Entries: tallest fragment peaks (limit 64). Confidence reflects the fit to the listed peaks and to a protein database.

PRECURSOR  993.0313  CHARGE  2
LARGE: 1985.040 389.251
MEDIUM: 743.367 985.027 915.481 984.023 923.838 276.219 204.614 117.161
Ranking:
#1 EQLRTDLPAFRPGDTLR 60%
Fragment annotation:
389.251  y3
743.367  b6
984.023  precursor-H2O^2

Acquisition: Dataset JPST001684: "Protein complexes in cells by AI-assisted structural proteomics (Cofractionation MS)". The sample originates from Bacillus subtilis subsp. subtilis str. 168. Experimental condition: strain: 168. The peptides come from proteins digested with trypsin. Instrument: Q Exactive.